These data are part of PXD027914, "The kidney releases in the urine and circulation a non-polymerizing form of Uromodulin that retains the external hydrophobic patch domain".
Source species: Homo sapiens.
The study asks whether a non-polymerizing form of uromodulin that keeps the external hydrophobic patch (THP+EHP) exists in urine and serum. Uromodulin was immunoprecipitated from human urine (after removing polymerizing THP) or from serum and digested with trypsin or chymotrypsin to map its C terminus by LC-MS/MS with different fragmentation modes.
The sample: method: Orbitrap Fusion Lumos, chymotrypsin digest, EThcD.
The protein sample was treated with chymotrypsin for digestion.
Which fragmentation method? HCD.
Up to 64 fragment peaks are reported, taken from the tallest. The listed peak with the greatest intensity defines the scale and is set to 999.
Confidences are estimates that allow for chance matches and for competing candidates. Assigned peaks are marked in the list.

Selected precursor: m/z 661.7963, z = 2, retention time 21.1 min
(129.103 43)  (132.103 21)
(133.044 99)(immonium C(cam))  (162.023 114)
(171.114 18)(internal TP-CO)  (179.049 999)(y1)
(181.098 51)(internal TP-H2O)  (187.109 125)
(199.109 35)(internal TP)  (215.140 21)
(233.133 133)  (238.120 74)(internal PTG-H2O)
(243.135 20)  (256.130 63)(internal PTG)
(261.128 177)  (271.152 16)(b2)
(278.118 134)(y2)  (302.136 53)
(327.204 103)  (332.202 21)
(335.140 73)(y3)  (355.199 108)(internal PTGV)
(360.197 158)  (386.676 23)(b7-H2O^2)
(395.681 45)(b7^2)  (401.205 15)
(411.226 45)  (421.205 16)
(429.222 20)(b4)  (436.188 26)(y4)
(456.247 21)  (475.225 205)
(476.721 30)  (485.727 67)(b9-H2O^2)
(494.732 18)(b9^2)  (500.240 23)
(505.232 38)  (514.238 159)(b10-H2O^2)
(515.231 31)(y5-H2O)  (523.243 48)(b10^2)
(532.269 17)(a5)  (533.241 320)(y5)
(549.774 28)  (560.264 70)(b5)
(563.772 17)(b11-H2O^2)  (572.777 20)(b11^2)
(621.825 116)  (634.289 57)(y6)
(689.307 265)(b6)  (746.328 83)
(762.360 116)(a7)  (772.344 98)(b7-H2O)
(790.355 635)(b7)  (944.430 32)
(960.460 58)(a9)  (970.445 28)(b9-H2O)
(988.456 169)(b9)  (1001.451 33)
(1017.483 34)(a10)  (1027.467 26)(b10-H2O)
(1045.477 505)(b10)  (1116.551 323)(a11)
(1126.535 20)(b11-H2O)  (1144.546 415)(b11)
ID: RNTGMETPTGVC[Carbamidomethyl]
Probability correct: 99%
Modifications: carbamidomethylation on C12 | Formula: C51H87N17O20S2 | Error: +1.9 ppm | Cleavages seen: 9 of 11 | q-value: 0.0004 | Source protein: Monocyte differentiation antigen CD14 (CD14, P08571) | Location: 230-241 | Organism: Homo sapiens | Measured neutral mass: 1321.578 Da | Cleavage: one end was not made by the enzyme